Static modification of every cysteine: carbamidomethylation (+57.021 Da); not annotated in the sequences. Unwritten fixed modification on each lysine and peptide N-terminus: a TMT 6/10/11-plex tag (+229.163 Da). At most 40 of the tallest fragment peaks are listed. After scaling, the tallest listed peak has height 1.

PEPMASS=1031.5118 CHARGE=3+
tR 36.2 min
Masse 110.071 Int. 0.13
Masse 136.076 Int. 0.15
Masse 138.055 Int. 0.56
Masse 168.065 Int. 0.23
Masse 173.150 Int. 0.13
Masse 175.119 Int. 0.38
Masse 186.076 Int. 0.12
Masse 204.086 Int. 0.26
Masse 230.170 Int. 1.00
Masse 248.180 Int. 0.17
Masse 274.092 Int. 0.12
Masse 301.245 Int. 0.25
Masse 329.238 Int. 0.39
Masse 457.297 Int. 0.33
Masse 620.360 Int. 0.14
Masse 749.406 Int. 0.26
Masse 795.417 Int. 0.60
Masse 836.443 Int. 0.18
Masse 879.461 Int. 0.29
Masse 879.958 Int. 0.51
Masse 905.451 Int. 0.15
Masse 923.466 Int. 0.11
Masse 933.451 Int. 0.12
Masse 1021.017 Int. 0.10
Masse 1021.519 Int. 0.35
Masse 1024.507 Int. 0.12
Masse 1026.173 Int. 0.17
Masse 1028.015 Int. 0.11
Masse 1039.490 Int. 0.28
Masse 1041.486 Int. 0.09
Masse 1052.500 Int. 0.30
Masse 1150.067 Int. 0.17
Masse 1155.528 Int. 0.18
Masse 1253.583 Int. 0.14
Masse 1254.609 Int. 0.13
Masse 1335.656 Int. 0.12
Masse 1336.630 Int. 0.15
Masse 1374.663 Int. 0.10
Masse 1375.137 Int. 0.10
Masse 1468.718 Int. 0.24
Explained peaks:
136.076: immonium Y
175.119: y1
230.170: whole tag
301.245: a1
329.238: b1
457.297: b2
620.360: b3
749.406: b4
795.417: y7
836.443: b5
879.461: y13^2+
879.958: y13^2+ iso1
905.451: b6-18
923.466: b6
1021.017: y16^2+
1039.490: y9
1052.500: b7
1253.583: y11
1374.663: b20^2+
ID: VQYESSEPADFKVDEDGMVYAVR
Conf.: 99%
Calculated monoisotopic mass: 3091.5214 Da
Mass error: -2.5 ppm
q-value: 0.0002
Protein: Cadherin-2 (CDH2, P19022)
Protein positions: 69-91
Protein's organism: Homo sapiens
Measured neutral mass: 3091.514 Da

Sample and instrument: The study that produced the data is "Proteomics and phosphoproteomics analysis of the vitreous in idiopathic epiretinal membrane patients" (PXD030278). The biological material was derived from Homo sapiens. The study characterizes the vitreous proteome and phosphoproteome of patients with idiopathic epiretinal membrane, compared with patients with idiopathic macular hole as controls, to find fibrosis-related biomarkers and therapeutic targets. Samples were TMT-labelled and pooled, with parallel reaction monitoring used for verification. Experimental condition: material: vitreous humor. Proteolytic enzyme: trypsin. MS/MS on Orbitrap Exploris 480, fragmentation by HCD.